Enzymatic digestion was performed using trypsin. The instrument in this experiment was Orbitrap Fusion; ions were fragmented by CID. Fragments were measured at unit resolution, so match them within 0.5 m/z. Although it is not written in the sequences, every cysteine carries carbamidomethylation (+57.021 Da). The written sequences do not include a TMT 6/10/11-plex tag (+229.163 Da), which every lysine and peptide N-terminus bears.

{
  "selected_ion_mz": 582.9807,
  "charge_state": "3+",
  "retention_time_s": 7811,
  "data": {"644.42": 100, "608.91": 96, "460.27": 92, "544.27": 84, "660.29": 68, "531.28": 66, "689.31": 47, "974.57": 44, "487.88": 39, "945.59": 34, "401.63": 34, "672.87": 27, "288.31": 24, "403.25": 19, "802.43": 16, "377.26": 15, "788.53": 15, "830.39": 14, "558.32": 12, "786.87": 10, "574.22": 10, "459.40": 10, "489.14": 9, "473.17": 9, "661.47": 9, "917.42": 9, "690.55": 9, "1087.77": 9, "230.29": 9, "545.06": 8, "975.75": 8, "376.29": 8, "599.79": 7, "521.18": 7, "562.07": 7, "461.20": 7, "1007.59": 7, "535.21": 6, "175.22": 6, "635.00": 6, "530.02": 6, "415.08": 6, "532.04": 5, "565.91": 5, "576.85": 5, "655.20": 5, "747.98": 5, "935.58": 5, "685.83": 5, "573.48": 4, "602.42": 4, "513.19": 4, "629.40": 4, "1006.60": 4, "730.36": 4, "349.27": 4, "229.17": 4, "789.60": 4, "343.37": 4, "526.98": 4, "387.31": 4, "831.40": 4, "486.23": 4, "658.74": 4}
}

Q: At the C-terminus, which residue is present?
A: Arginine, R.

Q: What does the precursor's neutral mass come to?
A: A neutral mass of 1745.920 Da follows from (m/z − 1.00728) × 3.

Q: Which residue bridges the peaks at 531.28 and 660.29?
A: Between the peaks lies a gap of 129.01, matching glutamate (E), for which the residue mass is 129.04.

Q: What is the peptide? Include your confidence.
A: ITNMIDGLEAGDIR (secure)

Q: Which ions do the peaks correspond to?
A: 175.22 = y1+, 288.31 = y2+, 343.37 = b1+, 387.31 = y7++, 403.25 = y3+, 459.40 = b6++, 460.27 = y4+, 461.20 = y4+ iso1, 473.17 = y9++, 487.88 = b7++, 513.19 = y5-H2O+, 531.28 = y5+, 544.27 = b8++, 558.32 = b3+, 599.79 = b9-H2O++, 608.91 = b9++, 644.42 = b10++, 660.29 = y6+, 661.47 = y6+ iso1, 672.87 = b11++, 689.31 = b4+, 730.36 = b12++, 786.87 = b13++, 802.43 = b5+, 830.39 = y8+, 831.40 = y8+ iso1, 917.42 = b6+, 945.59 = y9+, 974.57 = b7+, 975.75 = b7+ iso1